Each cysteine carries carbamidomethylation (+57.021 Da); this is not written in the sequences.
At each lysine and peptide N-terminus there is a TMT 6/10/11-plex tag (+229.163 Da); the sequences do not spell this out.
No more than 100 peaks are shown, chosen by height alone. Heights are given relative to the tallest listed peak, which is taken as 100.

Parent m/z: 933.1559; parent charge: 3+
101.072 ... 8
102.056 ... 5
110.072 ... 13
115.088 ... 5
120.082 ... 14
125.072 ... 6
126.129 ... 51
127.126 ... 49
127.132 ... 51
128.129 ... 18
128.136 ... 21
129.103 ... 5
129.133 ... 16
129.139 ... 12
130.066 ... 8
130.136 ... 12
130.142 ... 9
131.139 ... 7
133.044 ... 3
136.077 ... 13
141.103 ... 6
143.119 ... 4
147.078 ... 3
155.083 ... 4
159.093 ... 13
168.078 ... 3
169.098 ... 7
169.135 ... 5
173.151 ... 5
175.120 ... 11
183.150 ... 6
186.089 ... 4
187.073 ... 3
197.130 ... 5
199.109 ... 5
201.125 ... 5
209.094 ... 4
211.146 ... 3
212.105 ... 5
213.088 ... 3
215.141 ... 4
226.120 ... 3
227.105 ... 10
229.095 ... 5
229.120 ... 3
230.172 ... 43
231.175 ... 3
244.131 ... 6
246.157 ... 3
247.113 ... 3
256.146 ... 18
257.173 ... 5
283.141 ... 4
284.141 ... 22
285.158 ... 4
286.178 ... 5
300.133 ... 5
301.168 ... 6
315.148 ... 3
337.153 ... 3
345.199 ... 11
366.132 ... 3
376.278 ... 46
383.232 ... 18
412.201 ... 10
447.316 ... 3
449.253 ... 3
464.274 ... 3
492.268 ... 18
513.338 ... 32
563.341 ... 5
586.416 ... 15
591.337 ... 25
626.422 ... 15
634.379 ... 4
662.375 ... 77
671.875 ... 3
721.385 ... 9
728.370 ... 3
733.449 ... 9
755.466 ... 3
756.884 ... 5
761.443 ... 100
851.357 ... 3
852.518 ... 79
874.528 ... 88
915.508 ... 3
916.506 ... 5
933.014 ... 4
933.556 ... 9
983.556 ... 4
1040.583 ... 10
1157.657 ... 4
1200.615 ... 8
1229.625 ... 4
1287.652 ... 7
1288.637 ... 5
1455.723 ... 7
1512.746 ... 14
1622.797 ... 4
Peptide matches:
- DFVAVLPWQGPASCGMPELHK - 99%
Modifications: only the fixed ones; Molecular formula: C122[13C]8H199N29[15N]2O33S2; Precursor error: -1.4 ppm; Share of listed intensity explained: 82%; Backbone bonds with an ion: 18 of 20; Taxon: Cupriavidus necator; Observed mass: 2796.446 Da
Peak identities:
m/z 376.278: y1
m/z 513.338: y2
m/z 257.173: y2^2
m/z 626.422: y3
m/z 755.466: y4
m/z 852.518: y5
m/z 983.556: y6
m/z 1040.583: y7
m/z 1200.615: y8
m/z 1287.652: y9
m/z 728.370: y11^2
m/z 1512.746: y12
m/z 756.884: y12^2
m/z 345.199: b1
m/z 492.268: b2
m/z 591.337: b3
m/z 662.375: b4
m/z 761.443: b5
m/z 874.528: b6
m/z 1157.657: b8
m/z 1622.797: y13-H2O
m/z 464.274: a2
m/z 563.341: a3
m/z 634.379: a4
m/z 733.449: a5
m/z 141.103: int(PA-CO)
m/z 155.083: int(GP)
m/z 169.098: int(PA)
m/z 183.150: int(LP-CO)
m/z 186.089: int(QG)
m/z 199.109: int(PE-CO)
m/z 209.094: int(PE-H2O)
m/z 211.146: int(LP)
m/z 226.120: int(GPA)
m/z 227.105: int(PE)
m/z 256.146: int(PW-CO)
m/z 283.141: int(QGP)
m/z 284.141: int(PW)
m/z 315.148: int(WQ)
m/z 412.201: int(PWQ)
m/z 101.072: imm(Q)
m/z 102.056: imm(E)
m/z 110.072: imm(H)
m/z 120.082: imm(F)
m/z 133.044: imm(C(cam))
m/z 159.093: imm(W)
m/z 230.172: tag ion
m/z 126.129: reporter ion
m/z 127.126: reporter ion
m/z 127.132: reporter ion
m/z 128.129: reporter ion
m/z 128.136: reporter ion
m/z 129.133: reporter ion
m/z 129.139: reporter ion
m/z 130.136: reporter ion
m/z 130.142: reporter ion
m/z 131.139: reporter ion
m/z 231.175: tag ion+i

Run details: Sampled organism(s): Cupriavidus necator H16. Sample details: strain: H16; material: cells. Enzyme used for proteolysis: trypsin. For these measurements the instrument was Q Exactive. Note that fragments of known charge are reported as if singly charged.